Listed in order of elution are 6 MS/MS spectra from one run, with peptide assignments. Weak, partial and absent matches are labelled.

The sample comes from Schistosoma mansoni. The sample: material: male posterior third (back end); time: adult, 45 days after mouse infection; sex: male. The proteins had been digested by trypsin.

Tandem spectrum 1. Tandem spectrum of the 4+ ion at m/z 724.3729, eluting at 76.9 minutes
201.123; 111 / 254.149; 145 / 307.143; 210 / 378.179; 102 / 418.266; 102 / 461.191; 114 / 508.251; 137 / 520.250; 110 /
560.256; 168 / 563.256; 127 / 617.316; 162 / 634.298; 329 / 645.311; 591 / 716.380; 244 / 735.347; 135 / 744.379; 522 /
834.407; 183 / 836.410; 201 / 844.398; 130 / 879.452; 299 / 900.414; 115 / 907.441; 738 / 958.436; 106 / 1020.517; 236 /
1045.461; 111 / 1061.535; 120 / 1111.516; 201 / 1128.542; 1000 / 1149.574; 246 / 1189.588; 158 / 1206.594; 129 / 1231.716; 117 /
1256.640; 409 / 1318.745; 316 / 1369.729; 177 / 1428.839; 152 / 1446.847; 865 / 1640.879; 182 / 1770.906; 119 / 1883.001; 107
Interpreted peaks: no ion series assigned
First choice: none found

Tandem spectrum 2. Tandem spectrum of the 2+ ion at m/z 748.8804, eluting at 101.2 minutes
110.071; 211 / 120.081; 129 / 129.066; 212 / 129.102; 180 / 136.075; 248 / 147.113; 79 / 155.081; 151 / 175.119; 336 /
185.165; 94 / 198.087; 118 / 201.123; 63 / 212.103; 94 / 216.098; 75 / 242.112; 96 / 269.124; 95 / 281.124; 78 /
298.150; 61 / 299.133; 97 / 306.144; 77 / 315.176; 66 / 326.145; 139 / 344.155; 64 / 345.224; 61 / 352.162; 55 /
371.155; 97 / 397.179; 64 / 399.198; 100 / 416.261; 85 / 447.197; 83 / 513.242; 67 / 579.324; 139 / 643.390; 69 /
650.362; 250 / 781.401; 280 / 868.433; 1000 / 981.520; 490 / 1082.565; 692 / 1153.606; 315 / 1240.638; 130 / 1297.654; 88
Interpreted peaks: y3 +GVR[Methyl] (345.224), y4 +A (416.261), y5 +Y (579.324), y6 +A (650.362), y7 +M (781.401), y8 +S (868.433), y9 +L (981.520), y10 +T (1082.565), y11 +A (1153.606), y12 +S (1240.638), y13 +G (1297.654), b2 +AG (129.066), b5 +AGS (344.155), b5-H2O (326.145), b6-H2O (397.179), int(AGS-H2O) (198.087), int(LS) (201.123), int(AGS) (216.098), int(AYA) (306.144), imm Y (136.075)
First choice: AGAGSATLSMAYAGVR[Methyl]
Confidence: long shot

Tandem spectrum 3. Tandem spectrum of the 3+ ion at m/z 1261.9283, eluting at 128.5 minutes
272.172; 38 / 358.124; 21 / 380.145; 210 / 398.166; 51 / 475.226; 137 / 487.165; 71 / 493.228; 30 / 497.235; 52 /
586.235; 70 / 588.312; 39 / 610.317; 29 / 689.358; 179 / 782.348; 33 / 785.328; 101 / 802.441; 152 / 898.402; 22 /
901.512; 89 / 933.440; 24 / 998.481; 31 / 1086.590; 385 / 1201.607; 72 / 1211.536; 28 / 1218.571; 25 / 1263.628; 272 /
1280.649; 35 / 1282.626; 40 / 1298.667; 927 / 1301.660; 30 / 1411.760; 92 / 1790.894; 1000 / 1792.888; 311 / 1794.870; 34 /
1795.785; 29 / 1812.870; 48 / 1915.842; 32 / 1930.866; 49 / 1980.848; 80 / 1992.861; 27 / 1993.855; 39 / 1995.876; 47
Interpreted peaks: y4 (475.226), y5 +I (588.312), y6 +T (689.358), y7 +I (802.441), y8 +V (901.512), y10 +GQ (1086.590), y11 +D (1201.607), y12 +P (1298.667), y13 +L (1411.760), y16 +SYE (1790.894), y12-H2O (1280.649), int(SYE) (380.145), int(PDGQ) (398.166), int(SYEL) (493.228), int(PDGQV) (497.235), int(PDGQVI) (610.317)
First choice: LDFDQEMSTASHSSSLEKSYELPDGQVITIGNER
Confidence: very likely

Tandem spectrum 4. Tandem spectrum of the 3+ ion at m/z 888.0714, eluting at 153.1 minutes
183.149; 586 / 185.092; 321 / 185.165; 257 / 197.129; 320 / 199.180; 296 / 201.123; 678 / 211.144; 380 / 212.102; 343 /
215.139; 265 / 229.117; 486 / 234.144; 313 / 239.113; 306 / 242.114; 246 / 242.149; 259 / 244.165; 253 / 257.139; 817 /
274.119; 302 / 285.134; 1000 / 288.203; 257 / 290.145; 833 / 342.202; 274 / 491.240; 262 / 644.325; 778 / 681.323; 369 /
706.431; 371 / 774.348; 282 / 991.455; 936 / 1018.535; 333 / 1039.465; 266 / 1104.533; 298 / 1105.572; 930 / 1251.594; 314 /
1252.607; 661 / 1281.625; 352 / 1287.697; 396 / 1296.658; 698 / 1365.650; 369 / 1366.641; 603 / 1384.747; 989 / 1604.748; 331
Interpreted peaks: y2 +DR (290.145), y5 +YLD (681.323), y7 +YF (991.455), y8 +I (1104.533), y9 +F (1251.594), y10 +N[Deamidated] (1366.641), y12 +TH (1604.748), b2 +HF (285.134), b7-H2O (774.348), a2 (257.139)
First choice: HFGSYVTHETHN[Deamidated]FIYFYLDDR
Confidence: likely
Other candidates: HFGSYVTHETHNFIYFYLDDR picked at isotope +1, long shot
Deamidation and a 13C precursor both add about 1 Da.

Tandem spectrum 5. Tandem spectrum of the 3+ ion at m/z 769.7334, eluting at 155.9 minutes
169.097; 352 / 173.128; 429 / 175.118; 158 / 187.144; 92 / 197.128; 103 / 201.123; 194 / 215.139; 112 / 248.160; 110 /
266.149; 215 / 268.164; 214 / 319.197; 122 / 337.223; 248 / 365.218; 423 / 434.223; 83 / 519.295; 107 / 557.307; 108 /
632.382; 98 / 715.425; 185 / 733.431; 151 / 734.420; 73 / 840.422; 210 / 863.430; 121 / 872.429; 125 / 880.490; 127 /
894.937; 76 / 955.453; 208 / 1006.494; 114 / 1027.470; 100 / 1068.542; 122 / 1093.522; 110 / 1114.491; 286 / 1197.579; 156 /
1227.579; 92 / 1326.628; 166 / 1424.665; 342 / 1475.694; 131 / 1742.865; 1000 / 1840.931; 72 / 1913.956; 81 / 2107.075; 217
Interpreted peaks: y2 +TK (248.160), y3 +A (319.197), y4 +D (434.223), y10 (1027.470), y11 +S (1114.491), y12 +L (1227.579), y14 +TF (1475.694), y17 +PGI (1742.865), y21 (2107.075), b2 +TV (201.123), a2 (173.128), int(PPA) (266.149), int(PAV) (268.164), int(VPPA) (365.218), int(PPAVPG) (519.295)
First choice: TVPPAVPGITFLSGGQSELDATK with a sodium ion in place of a proton (+21.982 Da); the site is not settled
Confidence: toss-up

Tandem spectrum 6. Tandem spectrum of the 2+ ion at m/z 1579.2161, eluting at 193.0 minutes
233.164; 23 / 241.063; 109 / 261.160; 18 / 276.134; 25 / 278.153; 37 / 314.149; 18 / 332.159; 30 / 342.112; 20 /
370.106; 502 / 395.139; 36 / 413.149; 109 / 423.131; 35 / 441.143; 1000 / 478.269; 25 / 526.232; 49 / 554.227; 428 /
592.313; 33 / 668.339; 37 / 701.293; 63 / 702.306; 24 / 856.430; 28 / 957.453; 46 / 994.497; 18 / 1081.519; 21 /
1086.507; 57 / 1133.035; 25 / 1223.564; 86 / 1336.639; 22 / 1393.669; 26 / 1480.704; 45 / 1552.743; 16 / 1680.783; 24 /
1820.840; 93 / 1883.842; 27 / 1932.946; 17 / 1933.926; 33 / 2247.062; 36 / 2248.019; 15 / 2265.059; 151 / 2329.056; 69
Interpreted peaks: y2 +MK (278.153), y4 +SI (478.269), y5 +N (592.313), y7 +TY (856.430), y8 +T (957.453), y9 +E (1086.507), y10 +H (1223.564), y11 +I (1336.639), y12 +G (1393.669), y13 +S (1480.704), y15 +EA (1680.783), y21 (2329.056), b2 +C[Pyro-carbamidomethyl]P (241.063), b3 +E (370.106), b4 +A (441.143), b5 +L (554.227), b6 +F (701.293), y17-CH4SO (1820.840), y18-CH4SO (1933.926), b4-H2O (423.131), a3 (342.112), a4 (413.149), a5 (526.232), int(LF-CO) (233.164), int(LF) (261.160), int(FQ) (276.134), int(PSF-H2O) (314.149), int(PSF) (332.159)
First choice: C[Pyro-carbamidomethyl]PEALFQPSFLGM[Oxidation]EASGIHETTYNSIMK
Confidence: toss-up
Other candidates: C[Pyro-carbamidomethyl]PEALFQP[Oxidation]SFLGMEASGIHETTYNSIMK, long shot
Too few site-determining ions to place the modification firmly.